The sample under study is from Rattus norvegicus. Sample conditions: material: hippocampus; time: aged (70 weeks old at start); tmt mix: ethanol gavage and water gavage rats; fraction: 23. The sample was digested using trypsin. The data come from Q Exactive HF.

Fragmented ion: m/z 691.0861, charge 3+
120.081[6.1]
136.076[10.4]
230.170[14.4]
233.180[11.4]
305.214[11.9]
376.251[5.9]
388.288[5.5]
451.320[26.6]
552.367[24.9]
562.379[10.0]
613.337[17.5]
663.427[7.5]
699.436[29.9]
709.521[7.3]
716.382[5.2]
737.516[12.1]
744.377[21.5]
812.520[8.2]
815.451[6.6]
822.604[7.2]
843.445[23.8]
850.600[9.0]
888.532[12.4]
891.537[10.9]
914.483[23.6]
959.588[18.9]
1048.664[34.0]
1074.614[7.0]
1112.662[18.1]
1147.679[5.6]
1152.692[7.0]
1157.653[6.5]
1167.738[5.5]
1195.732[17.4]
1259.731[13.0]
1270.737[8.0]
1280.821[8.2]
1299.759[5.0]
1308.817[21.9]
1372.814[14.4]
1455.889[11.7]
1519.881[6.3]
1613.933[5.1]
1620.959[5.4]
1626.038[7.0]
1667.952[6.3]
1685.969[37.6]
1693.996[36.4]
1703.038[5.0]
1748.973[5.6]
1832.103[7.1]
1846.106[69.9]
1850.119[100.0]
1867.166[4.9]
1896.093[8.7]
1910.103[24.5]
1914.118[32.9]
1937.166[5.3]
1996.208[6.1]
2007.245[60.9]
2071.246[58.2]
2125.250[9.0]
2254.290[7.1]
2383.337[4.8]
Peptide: (+304.21)-K(+304.21)LM(+15.99)DFLFTK(+304.21) - almost certain, 99%
Calculated monoisotopic mass: 2070.2369 Da | Intensity explained: 36% | Bond coverage: 8 of 8 | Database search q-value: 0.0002 | Taxon: Rattus norvegicus | Measured neutral mass: 2070.236 Da | Residues the ladder does not order: none
Peaks accounted for: 451.320: y1, 552.367: y2, 699.436: y3, 812.520: y4, 959.588: y5, 1074.614: y6, 737.516: b1, 850.600: b2, 1112.662: b4, 1259.731: b5, 1372.814: b6, 1519.881: b7, 1157.653: y7-CH4SO, 1270.737: y8-CH4SO, 1048.664: b4-CH4SO, 1195.732: b5-CH4SO, 1308.817: b6-CH4SO, 1455.889: b7-CH4SO, 709.521: a1, 822.604: a2, 2071.246: parent, 120.081: immonium F, 305.214: intact tag